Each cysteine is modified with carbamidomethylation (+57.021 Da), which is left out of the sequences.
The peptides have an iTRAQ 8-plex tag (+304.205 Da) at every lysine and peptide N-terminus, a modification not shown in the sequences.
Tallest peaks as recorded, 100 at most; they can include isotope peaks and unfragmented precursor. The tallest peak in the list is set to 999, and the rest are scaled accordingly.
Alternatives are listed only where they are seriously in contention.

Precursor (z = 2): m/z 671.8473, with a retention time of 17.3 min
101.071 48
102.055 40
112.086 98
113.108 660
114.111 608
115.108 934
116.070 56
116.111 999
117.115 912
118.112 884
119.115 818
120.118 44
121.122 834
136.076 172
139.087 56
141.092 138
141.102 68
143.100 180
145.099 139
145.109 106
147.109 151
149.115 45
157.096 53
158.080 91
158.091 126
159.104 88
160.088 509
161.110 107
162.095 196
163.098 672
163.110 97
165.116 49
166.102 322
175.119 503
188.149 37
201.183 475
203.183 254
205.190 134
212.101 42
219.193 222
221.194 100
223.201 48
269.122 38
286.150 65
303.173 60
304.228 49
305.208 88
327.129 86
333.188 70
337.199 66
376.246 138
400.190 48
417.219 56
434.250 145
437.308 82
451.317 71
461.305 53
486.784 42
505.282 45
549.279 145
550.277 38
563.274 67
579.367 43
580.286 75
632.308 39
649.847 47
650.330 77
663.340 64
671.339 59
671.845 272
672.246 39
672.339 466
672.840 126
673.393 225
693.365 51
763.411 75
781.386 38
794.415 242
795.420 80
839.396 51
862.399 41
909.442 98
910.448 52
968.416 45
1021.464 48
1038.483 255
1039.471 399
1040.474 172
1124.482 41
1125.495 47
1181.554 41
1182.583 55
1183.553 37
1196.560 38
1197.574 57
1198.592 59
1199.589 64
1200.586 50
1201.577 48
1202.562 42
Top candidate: EDTLYNQR, 99%
Theoretical neutral mass: 1341.6831 Da
Intensity explained: 54%
Precursor neutral mass: 1341.680 Da
Order taken from the database: none
Labelled peaks: 116.111 is tag reporter, 115.108 is tag reporter, 117.115 is tag reporter, 118.112 is tag reporter, 121.122 is tag reporter, 119.115 is tag reporter, 113.108 is tag reporter, 114.111 is tag reporter, 175.119 is y1, 671.845 is parent++, 794.415 is y6, 136.076 is immonium Y, 549.279 is b2, 434.250 is b1, 158.091 is y1-NH3, 112.086 is immonium R-NH3, 909.442 is y7, 795.420 is y6 isotope, 650.330 is b3, 763.411 is b4, 580.286 is y4, 286.150 is y2-NH3, 663.340 is parent-NH3++, 303.173 is y2, 417.219 is y3, 910.448 is y7 isotope, 693.365 is y5, 400.190 is y3-NH3, 101.071 is immonium Q, 120.118 is tag reporter, 102.055 is immonium E, 632.308 is b3-H2O, 550.277 is b2 isotope

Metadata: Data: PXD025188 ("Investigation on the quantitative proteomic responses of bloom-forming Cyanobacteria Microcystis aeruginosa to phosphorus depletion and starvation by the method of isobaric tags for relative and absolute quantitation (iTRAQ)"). Organism: Microcystis aeruginosa. Sample details: strain: FACHB-905; material: cells; medium: BG-11 with varied phosphorus; time: 7 days; mixed conditions: phosphorus 5.4 mg/L (2 replicates), 0.054 mg/L (3 replicates), 0 mg/L (3 replicates); fraction: SCX fraction 6. Protein digestion was performed with trypsin. Fragmentation by HCD; spectra measured on Q Exactive HF.